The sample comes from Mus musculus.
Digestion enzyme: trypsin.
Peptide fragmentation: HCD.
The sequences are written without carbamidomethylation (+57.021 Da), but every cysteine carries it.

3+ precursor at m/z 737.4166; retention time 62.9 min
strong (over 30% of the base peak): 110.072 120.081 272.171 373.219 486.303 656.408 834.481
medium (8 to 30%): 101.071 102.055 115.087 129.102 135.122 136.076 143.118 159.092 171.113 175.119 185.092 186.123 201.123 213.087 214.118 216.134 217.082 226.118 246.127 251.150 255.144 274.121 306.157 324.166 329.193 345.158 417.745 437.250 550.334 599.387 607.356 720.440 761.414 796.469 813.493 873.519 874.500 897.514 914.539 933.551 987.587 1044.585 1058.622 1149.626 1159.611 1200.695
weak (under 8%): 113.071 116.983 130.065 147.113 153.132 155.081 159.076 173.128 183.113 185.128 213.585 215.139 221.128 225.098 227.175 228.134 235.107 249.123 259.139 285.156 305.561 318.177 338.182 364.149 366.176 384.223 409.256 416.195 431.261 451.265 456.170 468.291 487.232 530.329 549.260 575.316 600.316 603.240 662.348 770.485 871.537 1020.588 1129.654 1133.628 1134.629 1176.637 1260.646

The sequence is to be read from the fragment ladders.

The precursor's neutral mass is 2209.228 Da, given m/z 737.4166 and charge 3+.

Reading from the C-terminal end, the y series starts at water plus a proton (19.018):
y1 175.119: +156.101 = R
y2 272.171: +97.052 = P
y3 373.219: +101.048 = T
y4 486.303: +113.084 = L/I
y5 599.387: +113.084 = L/I
y6 656.408: +57.021 = G
y7 813.493: +157.085 = R(+0.98)
y8 914.539: +101.046 = T
y10 1176.637: +262.098 = a gap, perhaps D + F, or M + M
Between the last y ion and the whole peptide (MH+): 1033.60 = an unresolved gap

Reading from the N-terminal end, the b series starts at a proton (1.007):
b ion 324.166: +323.159 = an unresolved gap
b ion 437.250: +113.084 = L/I
b ion 550.334: +113.084 = L/I
b ion 607.356: +57.022 = G
b ion 720.440: +113.084 = L/I
b ion 834.481: +114.041 = N
b ion 933.551: +99.070 = V
b ion 1149.626: +216.075 = a gap, perhaps D + T, or E + S

From b 933.551, y 1176.637 and the neutral mass: 101.05 = T
From b 1149.626, y 1176.637 and the neutral mass: 115.02 = D
From b 1149.626, y 914.539 and the neutral mass: 147.08 = F

Putting the steps together: [323.159]LLGLNVTDFTR(cit)GLLTPR. This is not a full sequence. I and L are not distinguished.

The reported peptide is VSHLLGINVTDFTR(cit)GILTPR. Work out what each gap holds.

VSH accounts for the 323.159 gap (calc. 323.159).
The peptide's calculated mass is 2209.222 Da.

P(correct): 90%
Fragment assignments: 110.07 (H immonium), 120.08 (F immonium), 143.12 (LG-CO internal), 171.11 (LG internal), 173.13 (VT-CO internal), 175.12 (y1), 183.11 (VT-H2O internal), 186.12 (NV-CO internal), 201.12 (VT internal), 214.12 (NV internal), 215.14 (LT internal), 217.08 (TD internal), 221.13 (FT-CO internal), 225.10 (SH internal), 227.18 (LL internal), 228.13 (IN internal), 249.12 (FT internal), 251.15 (HL internal), 255.14 (y2-NH3), 259.14 (TR(cit) internal), 272.17 (y2), 285.16 (GIN internal), 306.16 (b3-H2O), 324.17 (b3), 338.18 (SHL internal), 364.15 (TDF internal), 373.22 (y3), 384.22 (GINV internal), 409.26 (a4), 417.75 (b8++), 437.25 (b4), 451.27 (SHLL internal), 468.29 (y4-H2O), 486.30 (y4), 550.33 (b5), 575.32 (b11++), 599.39 (y5), 607.36 (b6), 656.41 (y6), 720.44 (b7), 796.47 (y7-NH3), 813.49 (y7), 834.48 (b8), 897.51 (y8-NH3), 914.54 (y8), 933.55 (b9), 1044.59 (y9-NH3), 1149.63 (b11), 1159.61 (y10-NH3), 1176.64 (y10), 1260.65 (y11-NH3)